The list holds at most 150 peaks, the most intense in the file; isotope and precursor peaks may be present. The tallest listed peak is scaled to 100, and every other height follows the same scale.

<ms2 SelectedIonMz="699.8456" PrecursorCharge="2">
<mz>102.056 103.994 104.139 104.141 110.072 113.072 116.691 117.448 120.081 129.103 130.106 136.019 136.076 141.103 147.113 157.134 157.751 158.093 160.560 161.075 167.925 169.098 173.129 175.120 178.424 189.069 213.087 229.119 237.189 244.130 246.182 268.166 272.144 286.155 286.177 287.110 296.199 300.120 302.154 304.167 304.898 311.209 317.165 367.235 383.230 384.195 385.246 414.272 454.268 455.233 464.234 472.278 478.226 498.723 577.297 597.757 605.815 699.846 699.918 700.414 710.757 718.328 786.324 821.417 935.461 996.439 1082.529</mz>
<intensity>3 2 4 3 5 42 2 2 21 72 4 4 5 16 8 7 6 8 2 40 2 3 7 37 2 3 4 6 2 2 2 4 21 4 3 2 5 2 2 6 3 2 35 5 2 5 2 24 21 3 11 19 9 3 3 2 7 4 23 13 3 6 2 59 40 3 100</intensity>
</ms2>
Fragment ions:
175.120 y1
478.226 y4
577.297 y5
821.417 y7
935.461 y8
1082.529 y9
605.815 y10^2+
317.165 b2
464.234 b3
158.093 y1-NH3
161.075 a1
699.846 prec^2+
120.081 Imm-F
Potential peptides:
#1 M(+57.02)KFNPFVTSDR, moderate
#2 (+57.02)-MKFNPFVTSDR, very low
Precursor neutral mass: 1397.677 Da

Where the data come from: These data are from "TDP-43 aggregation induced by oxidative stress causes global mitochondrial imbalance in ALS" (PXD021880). Sample: Mus musculus. Proteins were digested with trypsin. The data come from Q Exactive HF. Processing: isotope clusters collapsed and converted to charge 1; other peaks left as measured.